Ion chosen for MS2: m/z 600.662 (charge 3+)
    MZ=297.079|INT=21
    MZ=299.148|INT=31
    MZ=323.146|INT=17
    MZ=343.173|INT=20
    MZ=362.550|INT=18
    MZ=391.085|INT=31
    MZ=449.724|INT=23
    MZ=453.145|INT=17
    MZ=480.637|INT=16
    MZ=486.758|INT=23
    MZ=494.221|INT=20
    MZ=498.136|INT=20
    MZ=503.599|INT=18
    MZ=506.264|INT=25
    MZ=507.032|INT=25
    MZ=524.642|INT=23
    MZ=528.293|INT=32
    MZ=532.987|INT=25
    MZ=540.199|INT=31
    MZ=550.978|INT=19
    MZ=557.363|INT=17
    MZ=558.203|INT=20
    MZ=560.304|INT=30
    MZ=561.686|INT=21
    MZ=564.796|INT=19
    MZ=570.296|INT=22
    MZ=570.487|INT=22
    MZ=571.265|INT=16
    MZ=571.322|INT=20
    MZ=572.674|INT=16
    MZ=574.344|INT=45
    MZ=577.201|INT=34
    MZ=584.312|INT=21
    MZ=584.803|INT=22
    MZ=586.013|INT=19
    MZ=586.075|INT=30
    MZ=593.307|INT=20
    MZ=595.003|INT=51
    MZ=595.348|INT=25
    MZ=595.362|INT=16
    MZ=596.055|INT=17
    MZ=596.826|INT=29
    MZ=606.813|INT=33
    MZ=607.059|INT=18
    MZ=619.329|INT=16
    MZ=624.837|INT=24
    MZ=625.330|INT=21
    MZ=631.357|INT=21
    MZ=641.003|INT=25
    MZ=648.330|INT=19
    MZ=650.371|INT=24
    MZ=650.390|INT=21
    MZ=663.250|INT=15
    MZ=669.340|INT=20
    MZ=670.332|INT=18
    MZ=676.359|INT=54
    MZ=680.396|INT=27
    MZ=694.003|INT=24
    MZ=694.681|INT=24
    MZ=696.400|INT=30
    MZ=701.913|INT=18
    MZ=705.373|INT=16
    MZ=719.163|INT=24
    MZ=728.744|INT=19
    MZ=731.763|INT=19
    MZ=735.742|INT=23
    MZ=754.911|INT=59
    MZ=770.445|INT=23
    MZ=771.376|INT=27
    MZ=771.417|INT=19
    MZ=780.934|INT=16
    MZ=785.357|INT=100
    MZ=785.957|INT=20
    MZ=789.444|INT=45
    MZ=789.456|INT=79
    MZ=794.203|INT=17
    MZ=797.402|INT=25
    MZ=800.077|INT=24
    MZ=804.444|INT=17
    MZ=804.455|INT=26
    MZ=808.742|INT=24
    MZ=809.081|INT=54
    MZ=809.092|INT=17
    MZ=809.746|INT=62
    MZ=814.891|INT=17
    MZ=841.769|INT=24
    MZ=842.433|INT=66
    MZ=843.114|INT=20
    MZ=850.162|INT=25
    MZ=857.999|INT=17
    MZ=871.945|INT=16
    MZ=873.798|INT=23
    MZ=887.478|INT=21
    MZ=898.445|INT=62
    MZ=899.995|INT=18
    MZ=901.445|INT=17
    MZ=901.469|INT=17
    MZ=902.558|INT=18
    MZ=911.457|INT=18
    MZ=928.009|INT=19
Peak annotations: 449.72 b(8)^2; 506.26 b(9)^2; 571.27 b(5); 670.33 b(6); 676.36 y(6); 754.91 b(13)^2; 785.36 b(7); 789.44 y(7); 804.44 b(14)^2; 898.45 b(8)
Interpretation: TFHNAVDLIIVREVSS [99%]
Molecular formula: C80H130N22O25 | Explained intensity: 16% | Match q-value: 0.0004 | Taxon: Mus musculus | Order not fixed by the main ion series: T1-A5, V11-E13

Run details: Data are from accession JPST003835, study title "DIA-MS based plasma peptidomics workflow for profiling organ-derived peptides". The analysed material came from Mus musculus. Sample conditions: material: liver; extract: endogenous peptide extract. Undigested sample; no protease applied. What were the spectra measured on? timsTOF HT.